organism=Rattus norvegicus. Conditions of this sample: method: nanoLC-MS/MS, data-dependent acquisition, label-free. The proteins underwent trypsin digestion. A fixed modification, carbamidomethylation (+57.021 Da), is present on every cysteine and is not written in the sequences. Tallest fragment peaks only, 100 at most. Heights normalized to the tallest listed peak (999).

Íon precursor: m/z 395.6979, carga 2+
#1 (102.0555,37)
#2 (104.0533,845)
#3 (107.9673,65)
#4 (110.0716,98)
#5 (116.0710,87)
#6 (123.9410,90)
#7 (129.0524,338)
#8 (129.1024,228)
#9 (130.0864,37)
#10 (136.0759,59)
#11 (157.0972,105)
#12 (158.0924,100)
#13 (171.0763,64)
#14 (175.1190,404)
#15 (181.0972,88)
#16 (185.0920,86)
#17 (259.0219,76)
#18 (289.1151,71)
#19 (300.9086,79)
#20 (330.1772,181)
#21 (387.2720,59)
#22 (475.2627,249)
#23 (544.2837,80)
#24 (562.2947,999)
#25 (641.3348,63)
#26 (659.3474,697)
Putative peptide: MPSSNVR
Probability: 99%
Modifications: none
Formula: C31H55N11O11S
Monoisotopic mass: 789.3803 Da
Precursor error: +1.2 ppm
Assignments: 175.1190 (y1) | 475.2627 (y4) | 562.2947 (y5) | 659.3474 (y6) | 330.1772 (y6²⁺) | 158.0924 (y1-NH3) | 544.2837 (y5-H2O) | 641.3348 (y6-H2O) | 157.0972 (PS-CO internal) | 185.0920 (PS internal) | 289.1151 (SSN internal) | 104.0533 (M immonium)